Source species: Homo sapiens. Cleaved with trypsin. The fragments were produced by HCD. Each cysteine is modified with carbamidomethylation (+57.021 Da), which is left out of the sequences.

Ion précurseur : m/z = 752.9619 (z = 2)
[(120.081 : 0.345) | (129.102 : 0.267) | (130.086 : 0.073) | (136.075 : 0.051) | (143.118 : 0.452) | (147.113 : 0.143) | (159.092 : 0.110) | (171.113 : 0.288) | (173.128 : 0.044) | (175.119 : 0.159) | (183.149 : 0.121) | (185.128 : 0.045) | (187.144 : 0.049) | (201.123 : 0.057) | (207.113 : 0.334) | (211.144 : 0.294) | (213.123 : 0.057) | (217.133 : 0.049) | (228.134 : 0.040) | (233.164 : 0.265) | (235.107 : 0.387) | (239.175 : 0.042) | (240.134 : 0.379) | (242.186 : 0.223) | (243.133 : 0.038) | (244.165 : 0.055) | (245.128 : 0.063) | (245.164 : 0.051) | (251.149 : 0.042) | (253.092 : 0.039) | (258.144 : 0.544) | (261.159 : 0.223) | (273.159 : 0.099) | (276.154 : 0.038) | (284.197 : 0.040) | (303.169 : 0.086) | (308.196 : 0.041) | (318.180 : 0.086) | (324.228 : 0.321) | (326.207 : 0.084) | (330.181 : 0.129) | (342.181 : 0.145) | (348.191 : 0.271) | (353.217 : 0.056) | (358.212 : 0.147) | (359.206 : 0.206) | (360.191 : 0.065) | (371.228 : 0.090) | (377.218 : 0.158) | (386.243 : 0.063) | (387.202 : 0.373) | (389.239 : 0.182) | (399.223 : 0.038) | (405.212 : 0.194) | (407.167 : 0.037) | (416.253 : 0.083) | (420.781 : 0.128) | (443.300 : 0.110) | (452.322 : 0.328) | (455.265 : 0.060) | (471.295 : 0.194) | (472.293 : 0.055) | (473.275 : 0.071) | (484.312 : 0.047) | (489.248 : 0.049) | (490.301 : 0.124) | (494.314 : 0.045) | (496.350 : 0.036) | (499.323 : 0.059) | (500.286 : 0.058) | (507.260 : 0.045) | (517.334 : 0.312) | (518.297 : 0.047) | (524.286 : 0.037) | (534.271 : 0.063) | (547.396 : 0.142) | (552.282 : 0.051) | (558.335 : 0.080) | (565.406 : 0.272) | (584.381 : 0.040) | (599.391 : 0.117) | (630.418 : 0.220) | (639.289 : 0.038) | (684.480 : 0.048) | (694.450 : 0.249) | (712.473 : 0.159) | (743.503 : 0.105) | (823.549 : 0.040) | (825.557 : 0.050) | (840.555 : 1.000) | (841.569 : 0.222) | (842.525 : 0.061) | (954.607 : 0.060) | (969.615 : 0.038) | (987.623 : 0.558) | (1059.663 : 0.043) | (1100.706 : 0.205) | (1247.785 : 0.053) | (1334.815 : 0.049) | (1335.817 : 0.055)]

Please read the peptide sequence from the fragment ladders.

The precursor m/z of 752.9619 at charge 2+ translates to a neutral mass of 1503.909 Da.

y series | from C-terminus | start H2O + H+ (19.018):
y1 147.113: +128.095 = K
y2 276.154: +129.041 = E
y3 389.239: +113.085 = L/I
y4 517.334: +128.095 = K
y5 630.418: +113.084 = L/I
y6 743.503: +113.085 = L/I
y7 840.555: +97.052 = P
y8 987.623: +147.068 = F
y9 1100.706: +113.083 = L/I
y10 1247.785: +147.079 = F
y11 1334.815: +87.030 = S
Final y -> MH+: 170.10 = a mass that would fit A + V, or G + L/I

b ions: N-terminus first, starting mass one proton (1.007):
b2 171.113: +170.106 = a mass that would fit A + V, or G + L/I
b3 258.144: +87.031 = S
b4 405.212: +147.068 = F
b5 518.297: +113.085 = L/I

Sequence with mass gaps: (170.106 Da)SFLFPLLKLEK. Read L as L or I.

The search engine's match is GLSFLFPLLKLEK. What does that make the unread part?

- GL: calculated 170.106, observed 170.106
Its calculated mass is 1503.906 Da, and the precursor gives 1503.909.

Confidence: firm
What each peak is:
y_1 +K	147.113
y_2 +E	276.154
y_3 +L	389.239
y_4 +K	517.334
y_5 +L	630.418
y_6 +L	743.503
y_7 +P	840.555
y_7++	420.781
y_8 +F	987.623
y_8++	494.314
y_9 +L	1100.706
y_10 +F	1247.785
y_11 +S	1334.815
b_2 +GL	171.113
b_3 +S	258.144
b_4 +F	405.212
b_5 +L	518.297
y_1-H2O	129.102
y_1-NH3	130.086
y_3-H2O	371.228
y_4-H2O	499.323
y_8-H2O	969.615
b_3-H2O	240.134
b_4-H2O	387.202
b_5-H2O	500.286
a_2	143.118
a_4	377.218
a_5	490.301
int(LS-CO)	173.128
int(PL-CO)	183.149
int(LS)	201.123
int(SF-CO)	207.113
int(PL)	211.144
int(FP-CO)	217.133
int(FL-CO)	233.164
int(SF)	235.107
int(LK)	242.186
int(LE)	243.133
int(FP)	245.128
int(FL)	261.159
int(PLL)	324.228
int(LSF-H2O)	330.181
int(LSF)	348.191
int(LFP)	358.212
int(PLLK)	452.322
int(LFPL)	471.295
int(LKLE)	484.312
int(PLLKL)	565.406
int(PLLKLE)	694.450
imm(F)	120.081
y_11 13C	1335.817